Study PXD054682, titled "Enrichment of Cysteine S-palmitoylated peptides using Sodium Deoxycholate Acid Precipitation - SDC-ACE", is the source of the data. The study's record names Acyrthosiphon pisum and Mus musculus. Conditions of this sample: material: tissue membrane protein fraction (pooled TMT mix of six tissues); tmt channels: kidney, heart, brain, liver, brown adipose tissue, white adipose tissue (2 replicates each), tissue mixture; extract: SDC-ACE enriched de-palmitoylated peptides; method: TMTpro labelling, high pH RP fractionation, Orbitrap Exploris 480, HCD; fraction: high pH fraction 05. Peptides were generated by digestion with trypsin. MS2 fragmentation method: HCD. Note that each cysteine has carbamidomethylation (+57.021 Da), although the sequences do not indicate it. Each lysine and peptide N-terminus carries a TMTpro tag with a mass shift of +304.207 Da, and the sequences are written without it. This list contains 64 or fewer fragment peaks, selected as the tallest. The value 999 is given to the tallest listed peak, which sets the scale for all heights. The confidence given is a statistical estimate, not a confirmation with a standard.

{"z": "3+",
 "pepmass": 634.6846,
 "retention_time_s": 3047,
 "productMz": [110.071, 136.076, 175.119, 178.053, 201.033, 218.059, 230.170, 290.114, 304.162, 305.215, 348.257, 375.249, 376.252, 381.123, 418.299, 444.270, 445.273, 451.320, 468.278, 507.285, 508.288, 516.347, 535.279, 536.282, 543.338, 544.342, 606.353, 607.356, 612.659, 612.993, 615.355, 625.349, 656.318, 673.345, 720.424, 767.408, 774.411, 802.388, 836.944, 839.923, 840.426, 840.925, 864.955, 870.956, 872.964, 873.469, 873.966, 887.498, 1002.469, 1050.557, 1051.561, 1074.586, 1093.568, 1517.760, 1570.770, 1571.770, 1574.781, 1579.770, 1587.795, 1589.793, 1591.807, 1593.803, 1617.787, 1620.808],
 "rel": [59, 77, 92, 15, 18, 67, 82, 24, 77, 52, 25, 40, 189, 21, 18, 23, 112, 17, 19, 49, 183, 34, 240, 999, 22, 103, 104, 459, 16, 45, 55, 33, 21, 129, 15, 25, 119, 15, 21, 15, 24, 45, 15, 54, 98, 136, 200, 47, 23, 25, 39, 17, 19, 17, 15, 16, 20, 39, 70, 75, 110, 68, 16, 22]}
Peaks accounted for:
136.076: immonium Y
175.119: y1
305.215: whole tag
468.278: b1
606.353: b5-H2O++
615.355: b5++
656.318: y5-NH3
673.345: y5
720.424: b7++
802.388: y6
1002.469: y8
Candidate sequences:
1. YKEAEPLCQR	90%
Modified residues: only the fixed ones
Elemental formula: C71[13C]14H138N18[15N]4O24S
Monoisotopic mass: 1901.0326 Da
Intensity explained: 12%
Cleavages seen: 6 of 9
From protein: Kinesin light chain 4 (Klc4, Q9DBS5)
Taxon: Mus musculus
Observed mass: 1901.032 Da
Stretches of unproven order: E3-A4, P6-L7, C8-Q9